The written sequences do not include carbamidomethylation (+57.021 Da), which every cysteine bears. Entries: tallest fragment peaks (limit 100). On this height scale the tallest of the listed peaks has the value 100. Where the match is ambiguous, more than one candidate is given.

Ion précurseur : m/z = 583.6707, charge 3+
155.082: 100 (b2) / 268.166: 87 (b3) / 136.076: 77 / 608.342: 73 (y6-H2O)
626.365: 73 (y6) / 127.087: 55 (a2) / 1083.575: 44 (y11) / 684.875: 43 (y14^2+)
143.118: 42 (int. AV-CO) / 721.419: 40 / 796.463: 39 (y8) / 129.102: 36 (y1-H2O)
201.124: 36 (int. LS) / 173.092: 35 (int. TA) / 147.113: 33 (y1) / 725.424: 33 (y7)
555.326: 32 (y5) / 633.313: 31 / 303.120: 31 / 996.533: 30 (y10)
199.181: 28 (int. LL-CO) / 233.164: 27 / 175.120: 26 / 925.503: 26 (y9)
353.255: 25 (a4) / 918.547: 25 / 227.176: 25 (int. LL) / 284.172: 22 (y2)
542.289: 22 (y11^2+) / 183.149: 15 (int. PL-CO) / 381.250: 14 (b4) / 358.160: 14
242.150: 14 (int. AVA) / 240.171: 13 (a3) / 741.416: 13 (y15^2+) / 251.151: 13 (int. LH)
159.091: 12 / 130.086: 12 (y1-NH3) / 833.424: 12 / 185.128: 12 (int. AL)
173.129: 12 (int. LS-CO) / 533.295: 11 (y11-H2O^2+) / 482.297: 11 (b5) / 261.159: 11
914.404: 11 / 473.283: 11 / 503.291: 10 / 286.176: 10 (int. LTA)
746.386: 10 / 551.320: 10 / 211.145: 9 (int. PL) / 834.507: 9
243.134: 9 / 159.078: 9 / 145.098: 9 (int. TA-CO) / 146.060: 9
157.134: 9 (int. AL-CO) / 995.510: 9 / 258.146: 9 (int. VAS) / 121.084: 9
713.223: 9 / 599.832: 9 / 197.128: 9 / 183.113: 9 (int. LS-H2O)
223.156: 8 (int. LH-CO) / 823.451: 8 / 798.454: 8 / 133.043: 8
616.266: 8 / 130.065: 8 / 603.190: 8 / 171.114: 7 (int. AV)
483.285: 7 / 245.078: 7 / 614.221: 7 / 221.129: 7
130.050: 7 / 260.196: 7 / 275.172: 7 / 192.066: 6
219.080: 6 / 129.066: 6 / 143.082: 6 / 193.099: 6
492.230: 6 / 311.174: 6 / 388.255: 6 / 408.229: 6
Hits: {"GPLLTALSAEAVASALHK": "99%"}
Elemental formula: C78H133N21O24
Intensity explained: 66%
Taxon: Homo sapiens
Neutral mass: 1747.990 Da

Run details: The biological source of the sample is Homo sapiens. Experimental condition: material: glioblastoma cell line cells. Fragmentation was carried out by HCD.